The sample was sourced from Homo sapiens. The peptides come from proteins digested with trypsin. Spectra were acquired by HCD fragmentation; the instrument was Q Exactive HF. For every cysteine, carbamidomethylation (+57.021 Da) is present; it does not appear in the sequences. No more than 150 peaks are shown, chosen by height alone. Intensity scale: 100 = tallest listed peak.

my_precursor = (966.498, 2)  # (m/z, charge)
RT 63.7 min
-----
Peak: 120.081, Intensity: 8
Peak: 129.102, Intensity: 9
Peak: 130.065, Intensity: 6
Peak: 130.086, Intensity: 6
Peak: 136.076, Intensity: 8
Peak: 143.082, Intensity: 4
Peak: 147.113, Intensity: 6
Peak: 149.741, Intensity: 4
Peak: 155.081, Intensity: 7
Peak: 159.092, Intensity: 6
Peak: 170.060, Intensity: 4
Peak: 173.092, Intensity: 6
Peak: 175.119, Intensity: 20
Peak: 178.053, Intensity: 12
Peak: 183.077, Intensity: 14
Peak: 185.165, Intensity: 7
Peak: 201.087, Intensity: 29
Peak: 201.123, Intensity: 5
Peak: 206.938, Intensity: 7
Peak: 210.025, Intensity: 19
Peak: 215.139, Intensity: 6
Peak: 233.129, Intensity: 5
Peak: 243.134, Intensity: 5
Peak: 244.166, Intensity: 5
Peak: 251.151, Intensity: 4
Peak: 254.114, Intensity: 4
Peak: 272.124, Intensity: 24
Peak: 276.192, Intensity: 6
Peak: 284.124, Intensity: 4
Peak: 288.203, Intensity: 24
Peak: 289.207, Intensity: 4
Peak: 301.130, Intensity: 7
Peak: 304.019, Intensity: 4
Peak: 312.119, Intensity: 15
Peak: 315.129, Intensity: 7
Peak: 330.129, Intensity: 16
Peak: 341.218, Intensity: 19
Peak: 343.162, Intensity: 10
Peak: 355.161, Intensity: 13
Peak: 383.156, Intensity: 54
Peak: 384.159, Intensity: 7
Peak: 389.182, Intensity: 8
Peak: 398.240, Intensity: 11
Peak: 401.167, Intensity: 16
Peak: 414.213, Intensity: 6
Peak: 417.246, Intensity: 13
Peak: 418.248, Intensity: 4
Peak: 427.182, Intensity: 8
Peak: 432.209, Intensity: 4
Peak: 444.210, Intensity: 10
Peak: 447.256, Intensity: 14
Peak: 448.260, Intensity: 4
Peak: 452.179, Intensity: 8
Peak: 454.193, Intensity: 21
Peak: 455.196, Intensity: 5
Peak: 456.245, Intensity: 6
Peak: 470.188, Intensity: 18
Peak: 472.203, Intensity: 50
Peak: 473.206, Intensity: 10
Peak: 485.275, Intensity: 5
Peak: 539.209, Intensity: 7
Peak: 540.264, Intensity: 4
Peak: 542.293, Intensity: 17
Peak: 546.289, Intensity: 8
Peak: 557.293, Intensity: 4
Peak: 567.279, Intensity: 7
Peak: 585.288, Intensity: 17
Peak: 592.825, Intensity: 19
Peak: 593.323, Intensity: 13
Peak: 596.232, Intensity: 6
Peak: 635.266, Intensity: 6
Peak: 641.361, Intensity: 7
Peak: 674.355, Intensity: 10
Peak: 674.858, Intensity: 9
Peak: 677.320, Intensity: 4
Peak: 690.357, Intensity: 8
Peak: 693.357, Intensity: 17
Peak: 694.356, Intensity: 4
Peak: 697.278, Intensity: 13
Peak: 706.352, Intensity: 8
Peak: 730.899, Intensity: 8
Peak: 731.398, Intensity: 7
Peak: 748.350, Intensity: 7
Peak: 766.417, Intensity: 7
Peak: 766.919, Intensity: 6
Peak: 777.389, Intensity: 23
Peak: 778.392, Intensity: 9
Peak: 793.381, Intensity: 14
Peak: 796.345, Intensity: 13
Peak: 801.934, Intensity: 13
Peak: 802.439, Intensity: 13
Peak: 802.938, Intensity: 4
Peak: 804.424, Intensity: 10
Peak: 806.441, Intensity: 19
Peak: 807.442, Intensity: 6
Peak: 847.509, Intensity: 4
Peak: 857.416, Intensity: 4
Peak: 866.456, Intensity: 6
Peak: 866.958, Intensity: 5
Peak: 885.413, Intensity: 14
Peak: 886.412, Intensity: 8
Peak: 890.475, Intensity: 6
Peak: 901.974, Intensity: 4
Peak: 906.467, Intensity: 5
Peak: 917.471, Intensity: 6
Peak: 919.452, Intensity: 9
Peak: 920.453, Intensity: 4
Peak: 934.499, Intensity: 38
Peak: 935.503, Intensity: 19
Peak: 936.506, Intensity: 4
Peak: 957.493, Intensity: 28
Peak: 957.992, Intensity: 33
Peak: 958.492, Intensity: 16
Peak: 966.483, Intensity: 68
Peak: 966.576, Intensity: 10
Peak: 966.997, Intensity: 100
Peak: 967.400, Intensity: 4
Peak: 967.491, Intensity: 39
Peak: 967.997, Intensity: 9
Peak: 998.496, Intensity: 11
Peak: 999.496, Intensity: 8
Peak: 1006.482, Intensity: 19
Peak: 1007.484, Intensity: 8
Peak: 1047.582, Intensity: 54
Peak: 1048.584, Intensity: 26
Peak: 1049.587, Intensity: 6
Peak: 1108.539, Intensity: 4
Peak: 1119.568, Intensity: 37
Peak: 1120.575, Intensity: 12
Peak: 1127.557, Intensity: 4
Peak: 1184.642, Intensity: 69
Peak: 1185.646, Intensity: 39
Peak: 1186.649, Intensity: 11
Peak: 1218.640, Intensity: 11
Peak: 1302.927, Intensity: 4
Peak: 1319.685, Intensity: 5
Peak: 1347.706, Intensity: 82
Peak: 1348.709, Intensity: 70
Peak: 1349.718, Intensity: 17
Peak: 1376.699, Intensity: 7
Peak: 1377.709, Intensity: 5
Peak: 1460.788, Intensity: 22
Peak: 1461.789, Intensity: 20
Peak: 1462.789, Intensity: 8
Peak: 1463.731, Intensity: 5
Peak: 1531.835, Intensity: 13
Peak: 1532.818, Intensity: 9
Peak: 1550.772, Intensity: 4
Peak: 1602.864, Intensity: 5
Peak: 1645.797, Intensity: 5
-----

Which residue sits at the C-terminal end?
The residue is arginine (R).

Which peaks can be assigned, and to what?
175.119 [y1 +R], 288.203 [y2 +L], 417.246 [y3 +E], 546.289 [y4 +E], 693.357 [y5 +F], 806.441 [y6 +L], 934.499 [y7 +Q], 1047.582 [y8 +L], 1184.642 [y9 +H], 592.825 [y9++], 1347.706 [y10 +Y], 674.355 [y10++], 1460.788 [y11 +I], 730.899 [y11++], 1531.835 [y12 +A], 766.417 [y12++], 1602.864 [y13 +A], 801.934 [y13++], 866.456 [y14++ +E], 901.974 [y15++ +A], 201.087 [b2 +EA], 330.129 [b3 +E], 401.167 [b4 +A], 472.203 [b5 +A], 585.288 [b6 +I], 748.350 [b7 +Y], 885.413 [b8 +H], 998.496 [b9 +L], 917.471 [y7-NH3], 183.077 [b2-H2O], 312.119 [b3-H2O], 383.156 [b4-H2O], 454.193 [b5-H2O], 567.279 [b6-H2O], 1108.539 [b10-H2O], 173.092 [a2], 444.210 [a5], 557.293 [a6], 857.416 [a8], 957.493 [p-H2O++], 143.082 [internal AA], 215.139 [internal EL-CO], 243.134 [internal EL], 251.151 [internal HL], 254.114 [internal AEA-H2O], 272.124 [internal AEA], 301.130 [internal YH], 343.162 [internal AEAA], 414.213 [internal IYH], 120.081 [imm F], 136.076 [imm Y], 289.207 [y2 iso1], 384.159 [b4-H2O iso1], 418.248 [y3 iso1], 455.196 [b5-H2O iso1], 473.206 [b5 iso1], 593.323 [y9++ iso1], 674.858 [y10++ iso1], 694.356 [y5 iso1], 731.398 [y11++ iso1], 766.919 [y12++ iso1], 802.439 [y13++ iso1], 802.938 [y13++ iso2], 807.442 [y6 iso1], 866.958 [y14++ iso1], 886.412 [b8 iso1], 935.503 [y7 iso1], 936.506 [y7 iso2], 957.992 [p-H2O++ iso1], 958.492 [p-H2O++ iso2], 999.496 [b9 iso1], 1048.584 [y8 iso1], 1049.587 [y8 iso2], 1185.646 [y9 iso1], 1186.649 [y9 iso2], 1348.709 [y10 iso1], 1349.718 [y10 iso2], 1461.789 [y11 iso1], 1462.789 [y11 iso2]

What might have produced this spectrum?
EAEAAIYHLQLFEELR
ID confidence: 99%

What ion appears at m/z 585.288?
That peak, m/z 585.288, is b6: the first 6 residues (EAEAAI), charge 1+.

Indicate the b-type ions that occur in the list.
b2, b3, b4, b5, b6, b7, b8 and b9.